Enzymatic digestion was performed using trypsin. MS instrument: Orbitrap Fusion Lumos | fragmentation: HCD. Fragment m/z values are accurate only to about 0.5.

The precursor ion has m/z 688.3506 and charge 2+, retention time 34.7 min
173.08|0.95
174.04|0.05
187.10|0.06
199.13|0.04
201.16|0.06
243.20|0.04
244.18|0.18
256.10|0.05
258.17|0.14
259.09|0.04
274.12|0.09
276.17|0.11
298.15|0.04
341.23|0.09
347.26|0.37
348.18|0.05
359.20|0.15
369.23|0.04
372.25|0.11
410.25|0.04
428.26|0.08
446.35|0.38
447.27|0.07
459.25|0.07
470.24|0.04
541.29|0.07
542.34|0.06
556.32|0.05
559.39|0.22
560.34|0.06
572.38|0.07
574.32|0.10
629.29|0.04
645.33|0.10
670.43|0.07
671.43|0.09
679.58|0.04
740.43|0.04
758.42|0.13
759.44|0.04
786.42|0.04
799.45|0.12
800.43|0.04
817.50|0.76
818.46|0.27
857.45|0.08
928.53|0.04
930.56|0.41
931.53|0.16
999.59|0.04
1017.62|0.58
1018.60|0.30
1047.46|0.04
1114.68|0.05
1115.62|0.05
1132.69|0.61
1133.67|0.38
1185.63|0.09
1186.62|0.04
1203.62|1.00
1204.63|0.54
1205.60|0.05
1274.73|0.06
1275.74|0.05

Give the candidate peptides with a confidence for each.
TAADSLEEIVAEK
Match confidence: 0.99
Next best: -

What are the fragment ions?
1203.62 (y(11)) | 173.08 (b(2)) | 817.50 (y(7)) | 1132.69 (y(10)) | 1017.62 (y(9)) | 1204.63 (y(11) isotope) | 930.56 (y(8)) | 446.35 (y(4)) | 1133.67 (y(10) isotope) | 347.26 (y(3)) | 1018.60 (y(9) isotope) | 818.46 (y(7) isotope) | 559.39 (y(5)) | 244.18 (b(3)) | 931.53 (y(8) isotope) | 359.20 (b(4)) | 258.17 (y(2)-18) | 799.45 (b(8)-18 or y(7)-18) | 276.17 (y(2)) | 341.23 (b(4)-18) | 671.43 (y(6)-17) | 1185.63 (y(11)-18) | 428.26 (b(5)-18) | 541.29 (b(6)-18) | 447.27 (y(4) isotope) | 1274.73 (y(12)) | 560.34 (y(5) isotope) | 1114.68 (y(10)-18) | 1275.74 (y(12) isotope) | 679.58 (p-18^2) | 999.59 (y(9)-18)

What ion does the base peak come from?
The peak at m/z 1203.62 comes from y(11), that is, the last 11 residues (ADSLEEIVAEK), charge 1+.

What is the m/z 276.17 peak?
The annotation at m/z 276.17 is y(2), which stands for the last 2 residues (EK), charge 1+.

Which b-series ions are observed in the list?
b2, b3 and b4.

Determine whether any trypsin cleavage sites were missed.
No, none.